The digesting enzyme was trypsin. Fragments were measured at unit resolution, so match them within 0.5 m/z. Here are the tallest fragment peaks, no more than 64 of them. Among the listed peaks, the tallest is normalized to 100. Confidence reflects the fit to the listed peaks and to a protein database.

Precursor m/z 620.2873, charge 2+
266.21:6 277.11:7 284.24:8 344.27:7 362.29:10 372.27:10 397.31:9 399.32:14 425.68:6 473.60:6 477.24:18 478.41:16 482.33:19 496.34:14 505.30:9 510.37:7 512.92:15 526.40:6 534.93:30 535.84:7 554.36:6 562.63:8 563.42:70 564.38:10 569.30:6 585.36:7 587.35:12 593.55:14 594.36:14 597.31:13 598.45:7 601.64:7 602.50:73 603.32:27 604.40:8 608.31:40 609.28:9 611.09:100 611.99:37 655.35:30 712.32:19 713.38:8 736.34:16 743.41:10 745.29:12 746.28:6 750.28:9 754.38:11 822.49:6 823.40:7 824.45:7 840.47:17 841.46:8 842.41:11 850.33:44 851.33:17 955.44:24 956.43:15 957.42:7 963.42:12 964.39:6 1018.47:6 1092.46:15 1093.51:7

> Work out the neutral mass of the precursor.
The neutral mass is 1238.560 Da, from (m/z − 1.00728) × 2.

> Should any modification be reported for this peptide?
The answer is no.

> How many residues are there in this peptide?
Peptide length = 11 residues.

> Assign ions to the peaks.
{"b2": 277.11, "y4-H2O": 344.27, "y4 or a3": 362.29, "b3-H2O": 372.27, "y8^2": 425.68, "y5": 477.24, "y9^2": 482.33, "y6": 608.31, "y6+i": 609.28, "precursor-H2O^2": 611.09, "y7": 736.34, "b6-H2O": 745.29, "y8": 850.33, "y8+i": 851.33, "y9": 963.42, "y9+i": 964.39, "b9-H2O": 1018.47, "y10-H2O": 1092.46}

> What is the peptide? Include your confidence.
EFINQMDGTGK [99%]

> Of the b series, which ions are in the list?
b2.

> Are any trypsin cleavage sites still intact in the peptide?
Zero missed sites.